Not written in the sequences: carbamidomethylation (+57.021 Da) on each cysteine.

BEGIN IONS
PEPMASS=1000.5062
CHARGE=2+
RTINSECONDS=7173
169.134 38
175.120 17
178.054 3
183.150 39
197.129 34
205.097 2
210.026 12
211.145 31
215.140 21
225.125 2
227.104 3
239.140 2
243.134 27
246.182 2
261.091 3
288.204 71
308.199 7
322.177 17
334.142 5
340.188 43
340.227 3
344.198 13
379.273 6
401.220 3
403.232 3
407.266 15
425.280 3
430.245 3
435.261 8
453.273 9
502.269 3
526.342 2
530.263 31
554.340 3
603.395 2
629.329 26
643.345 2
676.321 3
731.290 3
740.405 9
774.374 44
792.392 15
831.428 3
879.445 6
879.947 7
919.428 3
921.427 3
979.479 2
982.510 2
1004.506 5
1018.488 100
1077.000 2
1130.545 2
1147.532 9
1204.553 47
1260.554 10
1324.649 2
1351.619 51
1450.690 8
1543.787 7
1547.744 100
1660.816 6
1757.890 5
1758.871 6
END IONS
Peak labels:
175.12  y1 +R
288.20  y2 +I
403.23  y3 +D
629.33  y5 +PE
792.39  y6 +Y
921.43  y7 +E
1018.49  y8 +P
1147.53  y9 +E
1204.55  y10 +G
1351.62  y11 +F
676.32  y11 2+
1450.69  y12 +V
1547.74  y13 +P
774.37  y13 2+
1660.82  y14 +L
1757.89  y15 +P
879.45  y15 2+
243.13  b2 +EL
340.19  b3 +P
453.27  b4 +L
225.13  b2-H2O
322.18  b3-H2O
435.26  b4-H2O
215.14  a2
425.28  a4
169.13  int. PV-CO
183.15  int. LP-CO
197.13  int. PV
205.10  int. FG
211.15  int. LP
227.10  int. EP
308.20  int. PLP
334.14  int. FGE
344.20  int. PVF
401.22  int. PVFG
407.27  int. PLPV
530.26  int. PVFGE
731.29  int. PEYPED
879.95  y15 2+ isotope
Possible sequences:
1. ELPLPVFGEPEYPEDIR, probability 99%
Chemical formula: C93H138N20O29; Calculated mass: 1998.9939 Da; Precursor neutral mass: 1998.998 Da

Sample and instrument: The enzyme used for digestion was trypsin. The spectra were recorded on Q Exactive.